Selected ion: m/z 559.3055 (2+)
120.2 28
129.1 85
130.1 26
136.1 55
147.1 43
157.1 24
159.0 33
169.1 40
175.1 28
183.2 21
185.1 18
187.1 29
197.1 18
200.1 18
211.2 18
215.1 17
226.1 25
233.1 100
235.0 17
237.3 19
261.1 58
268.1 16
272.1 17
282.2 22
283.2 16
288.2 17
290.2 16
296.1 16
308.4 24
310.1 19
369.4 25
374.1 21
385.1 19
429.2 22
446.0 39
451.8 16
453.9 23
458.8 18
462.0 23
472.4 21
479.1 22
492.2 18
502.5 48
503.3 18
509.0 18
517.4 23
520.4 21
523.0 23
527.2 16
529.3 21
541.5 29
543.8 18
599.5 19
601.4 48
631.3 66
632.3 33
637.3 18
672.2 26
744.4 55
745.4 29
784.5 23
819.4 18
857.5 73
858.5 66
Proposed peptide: EMQGK[Acetyl]KIGGK [75%] or EMQGKK[Acetyl]IGGK [15%]
Localization is not certain.
Source protein: Cilia- and flagella-associated protein 157 (Cfap157, Q0VFX2); Organism: Mus musculus; Precursor neutral mass: 1116.596 Da
Identified fragments (top candidate): {"129.1": "y1-H2O", "147.1": "y1", "187.1": "y2-NH3", "233.1": "a2", "261.1": "y3 or b2", "374.1": "y4", "502.5": "y5", "503.3": "y5 M+1", "744.4": "b6", "745.4": "b6 M+1", "857.5": "y8"}

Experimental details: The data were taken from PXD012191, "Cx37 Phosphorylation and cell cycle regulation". Species of origin: Mus musculus. The study maps phosphorylation sites on connexin 37 that regulate growth arrest, proliferation or death. Rat insulinoma cells inducibly expressing mouse Cx37 were induced with doxycycline for 24 h, left untreated or treated with a PKC activator (phorbol ester) or a PKC inhibitor (bisindolylmaleimide), and Cx37 was immunoprecipitated for phosphosite mapping. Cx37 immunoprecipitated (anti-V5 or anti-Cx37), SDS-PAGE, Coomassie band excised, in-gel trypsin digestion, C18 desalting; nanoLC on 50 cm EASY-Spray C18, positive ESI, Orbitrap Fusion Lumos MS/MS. Conditions of this sample: strain: iRin37-WT (rat insulinoma cell line); material: cells, immunoprecipitated Cx37 gel band; genotype: doxycycline-inducible wild type Cx37; time: 24 h doxycycline induction; extract: Cx37 immunoprecipitation, in-gel trypsin digest. Run on Orbitrap Fusion Lumos. Fragment masses are of low resolution, good to about 0.5 m/z.